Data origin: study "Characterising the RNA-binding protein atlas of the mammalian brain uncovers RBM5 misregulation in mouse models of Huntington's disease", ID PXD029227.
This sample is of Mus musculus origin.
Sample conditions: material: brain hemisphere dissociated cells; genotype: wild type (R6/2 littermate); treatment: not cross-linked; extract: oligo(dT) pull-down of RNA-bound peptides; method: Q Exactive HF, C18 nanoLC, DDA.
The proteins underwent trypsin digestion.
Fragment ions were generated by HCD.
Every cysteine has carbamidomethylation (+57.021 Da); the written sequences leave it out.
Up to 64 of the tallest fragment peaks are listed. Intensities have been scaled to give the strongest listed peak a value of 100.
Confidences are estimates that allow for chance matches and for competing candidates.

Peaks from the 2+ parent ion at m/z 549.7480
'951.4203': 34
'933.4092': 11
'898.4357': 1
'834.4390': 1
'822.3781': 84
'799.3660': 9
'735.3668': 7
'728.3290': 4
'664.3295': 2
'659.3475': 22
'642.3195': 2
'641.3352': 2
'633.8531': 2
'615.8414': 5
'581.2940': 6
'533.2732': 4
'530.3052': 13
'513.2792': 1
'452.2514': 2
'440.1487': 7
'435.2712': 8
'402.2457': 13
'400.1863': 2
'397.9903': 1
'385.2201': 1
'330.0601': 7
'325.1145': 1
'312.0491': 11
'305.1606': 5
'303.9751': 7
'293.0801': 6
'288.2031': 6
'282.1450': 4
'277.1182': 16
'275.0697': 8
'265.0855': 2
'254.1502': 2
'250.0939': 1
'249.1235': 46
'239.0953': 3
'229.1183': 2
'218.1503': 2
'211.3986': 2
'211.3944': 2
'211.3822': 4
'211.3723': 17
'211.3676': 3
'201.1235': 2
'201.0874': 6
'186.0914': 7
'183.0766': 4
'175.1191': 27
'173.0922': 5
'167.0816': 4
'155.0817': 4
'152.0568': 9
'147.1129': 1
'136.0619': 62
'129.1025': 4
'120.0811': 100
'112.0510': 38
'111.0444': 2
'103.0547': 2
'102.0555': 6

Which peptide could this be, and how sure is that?
FEM[+31.9898]EQNLR (confidence 0.90)

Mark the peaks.
102.0555 -> E immonium, 120.0811 -> F immonium, 175.1191 -> y1, 249.1235 -> a2, 265.0855 -> int(EM[+31.9898]-CO), 275.0697 -> int(EM[+31.9898]-H2O), 277.1182 -> b2, 288.2031 -> y2, 293.0801 -> int(EM[+31.9898]), 385.2201 -> y3-NH3, 402.2457 -> y3, 440.1487 -> b3, 513.2792 -> y4-NH3, 530.3052 -> y4, 641.3352 -> y5-H2O, 642.3195 -> y5-NH3, 659.3475 -> y5, 822.3781 -> y6, 933.4092 -> y7-H2O, 951.4203 -> y7

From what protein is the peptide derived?
Keratin, type I cytoskeletal 9 (KRT9, P35527, Homo sapiens), residues 243 to 250.

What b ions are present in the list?
b2 and b3.

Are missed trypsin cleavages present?
Zero.